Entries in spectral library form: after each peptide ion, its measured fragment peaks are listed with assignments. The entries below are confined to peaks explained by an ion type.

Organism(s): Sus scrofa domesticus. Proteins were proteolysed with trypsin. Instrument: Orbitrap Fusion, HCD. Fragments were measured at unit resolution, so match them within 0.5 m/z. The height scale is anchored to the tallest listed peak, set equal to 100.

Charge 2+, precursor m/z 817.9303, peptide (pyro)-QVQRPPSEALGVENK
129.12	100	y1-H2O
147.01	46	y1
243.15	11	y2-H2O
244.11	41	y2-NH3
261.12	94	y2
339.23	14	b3
372.17	52	y3-H2O
390.19	36	y3
453.28	7	b8++
467.28	8	a4
488.96	24	b9++
495.28	45	b4
496.19	12	b4 iso1
546.32	32	y5
547.28	9	y5 iso1
570.98	9	y11++
573.95	11	b11++
659.37	11	y6
730.41	16	y7
731.25	8	y7 iso1
776.51	10	b7
809.31	32	prec-H2O++
905.48	35	b8
906.41	20	b8 iso1
948.52	7	a9
976.51	51	b9
977.47	24	b9 iso1
1089.56	49	b10
1090.56	34	b10 iso1
1123.70	8	y11-NH3
1140.61	28	y11
1141.60	15	y11 iso1
1146.58	66	b11
1147.59	39	b11 iso1
1245.63	51	b12
1246.64	40	b12 iso1
1346.71	18	a13
1374.72	66	b13
1375.70	53	b13 iso1
1488.73	18	b14
P(correct): 0.99

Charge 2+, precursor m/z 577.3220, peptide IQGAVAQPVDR
157.17	3	y1-H2O
175.15	23	y1
214.16	5	a2
225.08	9	b2-NH3
242.15	25	b2
299.15	19	b3
342.22	3	a4
370.34	7	b4
469.30	11	b5
486.30	27	y4
487.20	6	y4 iso1
511.95	18	y10-H2O++
596.29	3	y5-H2O
614.34	7	y5
685.37	35	y6
686.33	11	y6 iso1
784.42	28	y7
785.51	10	y7 iso1
855.50	10	y8
856.54	4	y8 iso1
895.48	3	y9-NH3
912.54	100	y9
913.49	40	y9 iso1
1023.54	8	y10-NH3
1024.56	4	y10-NH3 iso1
1040.50	4	y10
P(correct): 0.99